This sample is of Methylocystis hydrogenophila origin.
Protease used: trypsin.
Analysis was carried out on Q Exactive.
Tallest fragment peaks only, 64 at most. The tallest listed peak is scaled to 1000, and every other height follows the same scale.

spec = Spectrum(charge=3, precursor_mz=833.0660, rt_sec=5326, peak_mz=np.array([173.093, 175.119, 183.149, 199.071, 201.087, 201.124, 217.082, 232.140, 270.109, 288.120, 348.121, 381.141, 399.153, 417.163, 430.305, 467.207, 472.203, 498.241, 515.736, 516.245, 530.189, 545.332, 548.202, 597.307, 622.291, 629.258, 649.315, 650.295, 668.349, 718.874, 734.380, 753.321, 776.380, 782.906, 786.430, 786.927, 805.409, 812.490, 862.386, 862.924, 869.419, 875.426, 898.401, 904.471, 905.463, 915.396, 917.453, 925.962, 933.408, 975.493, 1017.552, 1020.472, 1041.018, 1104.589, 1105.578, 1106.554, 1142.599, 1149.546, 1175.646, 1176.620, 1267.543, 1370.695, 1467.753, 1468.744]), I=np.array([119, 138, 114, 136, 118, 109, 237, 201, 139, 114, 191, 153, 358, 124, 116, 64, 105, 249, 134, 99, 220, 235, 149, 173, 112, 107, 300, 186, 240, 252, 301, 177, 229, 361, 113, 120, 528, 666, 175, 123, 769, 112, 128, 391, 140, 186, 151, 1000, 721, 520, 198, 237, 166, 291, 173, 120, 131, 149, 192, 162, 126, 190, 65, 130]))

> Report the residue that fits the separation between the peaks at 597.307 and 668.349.
The gap is 71.042, which matches alanine (A), residue mass 71.037.

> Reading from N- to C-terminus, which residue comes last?
R, arginine.

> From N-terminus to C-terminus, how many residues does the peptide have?
Peptide length = 23 residues.

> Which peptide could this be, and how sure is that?
EAAEM[Oxidation]VLADDNFASIVHAVHEGR - confident

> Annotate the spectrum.
175.119 -> y1 +R; 232.140 -> y2 +G; 498.241 -> y4 +HE; 597.307 -> y5 +V; 668.349 -> y6 +A; 805.409 -> y7 +H; 904.471 -> y8 +V; 1017.552 -> y9 +I; 1104.589 -> y10 +S; 1175.646 -> y11 +A; 718.874 -> y13^2+ +NF; 776.380 -> y14^2+ +D; 869.419 -> y16^2+ +AD; 925.962 -> y17^2+ +L; 975.493 -> y18^2+ +V; 201.087 -> b2 +EA; 548.202 -> b5 +AEM[Oxidation]; 917.453 -> y17-NH3^2+; 530.189 -> b5-H2O; 629.258 -> b6-H2O; 173.093 -> a2; 201.124 -> SI internal; 348.121 -> AEM[Oxidation] internal